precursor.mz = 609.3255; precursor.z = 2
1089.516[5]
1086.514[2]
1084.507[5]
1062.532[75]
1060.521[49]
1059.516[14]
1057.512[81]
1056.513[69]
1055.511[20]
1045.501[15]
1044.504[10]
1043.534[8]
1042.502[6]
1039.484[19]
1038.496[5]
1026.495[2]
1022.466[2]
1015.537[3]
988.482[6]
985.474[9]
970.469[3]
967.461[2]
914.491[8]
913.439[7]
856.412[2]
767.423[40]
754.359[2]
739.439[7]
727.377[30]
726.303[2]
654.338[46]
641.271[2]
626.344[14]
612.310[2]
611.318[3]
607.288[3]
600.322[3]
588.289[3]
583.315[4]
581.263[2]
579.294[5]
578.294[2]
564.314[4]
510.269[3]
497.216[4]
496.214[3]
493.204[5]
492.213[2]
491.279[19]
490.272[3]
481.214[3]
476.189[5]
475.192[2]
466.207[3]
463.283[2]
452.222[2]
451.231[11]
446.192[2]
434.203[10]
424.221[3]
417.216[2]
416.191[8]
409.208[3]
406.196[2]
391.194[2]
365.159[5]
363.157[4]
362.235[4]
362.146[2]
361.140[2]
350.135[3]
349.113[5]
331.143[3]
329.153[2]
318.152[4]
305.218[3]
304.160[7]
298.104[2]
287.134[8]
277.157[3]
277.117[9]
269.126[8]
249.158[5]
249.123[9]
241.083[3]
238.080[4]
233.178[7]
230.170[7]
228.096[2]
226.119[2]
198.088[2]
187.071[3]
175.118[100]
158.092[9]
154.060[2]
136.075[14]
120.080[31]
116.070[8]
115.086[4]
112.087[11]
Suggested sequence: [+304.2071]-GEYIFER (prob. 95%)
PTMs: a TMTpro tag on the N-terminus; Error: -4.0 ppm; Bonds covered: 6 of 6; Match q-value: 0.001; Neutral mass: 1216.636 Da; Peptide ends: one end was not made by the enzyme
Annotation:
Imm-R-NH3: 112.087
Imm-F: 120.080
Imm-Y: 136.075
y1-NH3: 158.092
y1: 175.118
y2-NH3: 287.134
y2: 304.160
b1: 362.235
internal EYI: 406.196
internal YIF: 424.221
y3-NH3: 434.203
y3: 451.231
a2: 463.283
b2: 491.279
y4: 564.314
p-H2O(2+): 600.322
a3: 626.344
b3: 654.338
y5: 727.377
b4: 767.423
y6: 856.412
b5: 914.491
a6: 1015.537
b6: 1043.534

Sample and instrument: The origin of the sample is Homo sapiens. Experimental condition: run type: fraction series; material: spinal cord tissue; extract: high-pH reversed-phase peptide fraction; fraction: 57. The protease used was trypsin. Instrument used: Orbitrap Astral. Fragmentation used: HCD.